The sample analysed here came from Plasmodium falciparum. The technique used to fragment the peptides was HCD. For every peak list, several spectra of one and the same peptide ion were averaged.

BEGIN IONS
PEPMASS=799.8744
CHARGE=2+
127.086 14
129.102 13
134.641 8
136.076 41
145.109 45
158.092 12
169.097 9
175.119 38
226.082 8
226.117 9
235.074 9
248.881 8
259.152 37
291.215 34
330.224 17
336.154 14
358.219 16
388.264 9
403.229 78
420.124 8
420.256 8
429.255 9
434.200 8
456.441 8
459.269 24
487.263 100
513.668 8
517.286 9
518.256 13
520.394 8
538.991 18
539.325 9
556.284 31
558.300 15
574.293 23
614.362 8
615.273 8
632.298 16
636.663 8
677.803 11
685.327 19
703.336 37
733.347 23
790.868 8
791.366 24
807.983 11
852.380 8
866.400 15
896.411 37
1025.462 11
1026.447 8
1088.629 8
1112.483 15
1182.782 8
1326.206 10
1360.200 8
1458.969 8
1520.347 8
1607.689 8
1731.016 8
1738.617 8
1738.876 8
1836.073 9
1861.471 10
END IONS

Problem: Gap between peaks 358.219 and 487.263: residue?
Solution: The match is glutamate (E): gap 129.044, residue mass 129.043.

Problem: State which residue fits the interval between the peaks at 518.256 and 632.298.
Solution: The distance between the peaks is 114.042, which fits the residue mass of asparagine (N), 114.043.

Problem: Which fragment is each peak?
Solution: 175.119 [y1 +R], 403.229 [y3 +ID], 518.256 [y4 +D], 632.298 [y5 +N], 733.347 [y6 +T], 896.411 [y7 +Y], 1112.483 [y9 +SE], 259.152 [b1 +[+144.1021]-N], 358.219 [b2 +V], 487.263 [b3 +E], 574.293 [b4 +S], 703.336 [b5 +E], 866.400 [b6 +Y], 158.092 [y1-NH3], 615.273 [y5-NH3], 556.284 [b4-H2O], 685.327 [b5-H2O], 330.224 [a2], 459.269 [a3], 790.868 [precursor-H2O++], 791.366 [precursor-NH3++], 136.076 [imm Y], 145.109 [cleaved tag]

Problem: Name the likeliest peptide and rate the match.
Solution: [+144.1021]-NVESEYTNDIDR
Certainty: high, 99%
Close rivals: none close

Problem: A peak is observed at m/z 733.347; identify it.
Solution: m/z 733.347 represents y6, namely the last 6 residues (TNDIDR), charge 1+.

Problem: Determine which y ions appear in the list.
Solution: y1, y3, y4, y5, y6, y7 and y9.

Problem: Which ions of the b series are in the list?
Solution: b1, b2, b3, b4, b5 and b6.